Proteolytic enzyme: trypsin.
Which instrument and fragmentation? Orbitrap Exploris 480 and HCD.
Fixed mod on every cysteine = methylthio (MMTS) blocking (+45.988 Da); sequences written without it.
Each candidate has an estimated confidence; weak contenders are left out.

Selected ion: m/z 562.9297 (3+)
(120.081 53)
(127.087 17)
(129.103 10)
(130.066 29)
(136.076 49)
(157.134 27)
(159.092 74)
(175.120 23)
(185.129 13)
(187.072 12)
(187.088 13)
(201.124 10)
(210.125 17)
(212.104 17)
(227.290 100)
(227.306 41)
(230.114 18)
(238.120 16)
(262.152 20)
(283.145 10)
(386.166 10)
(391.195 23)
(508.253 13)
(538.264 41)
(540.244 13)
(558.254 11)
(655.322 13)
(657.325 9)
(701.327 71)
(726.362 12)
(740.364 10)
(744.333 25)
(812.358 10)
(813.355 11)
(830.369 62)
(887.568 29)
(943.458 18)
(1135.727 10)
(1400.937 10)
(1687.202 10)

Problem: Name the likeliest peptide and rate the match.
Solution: TQDAAAWLEYFESR
Assignment confidence: 99%

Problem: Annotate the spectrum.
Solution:
F immonium 120.081
Y immonium 136.076
W immonium 159.092
y1 175.120
internal DA 187.072
b2-H2O 212.104
b2 230.114
y2 262.152
internal QDAA 386.166
y3 391.195
y4 538.264
b6-H2O 540.244
b6 558.254
y5 701.327
b7 744.333
y6-H2O 812.358
y6 830.369
y7 943.458

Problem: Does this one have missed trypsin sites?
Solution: No.

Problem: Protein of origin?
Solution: Protein REDUCED CHLOROPLAST COVERAGE 3 (REC3, F4HZK4), residues 1057 to 1070 (shared; other genes: 3).

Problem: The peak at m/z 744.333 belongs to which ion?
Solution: The peak at m/z 744.333 is the ion b7, which here means the first 7 residues (TQDAAAW), charge 1+.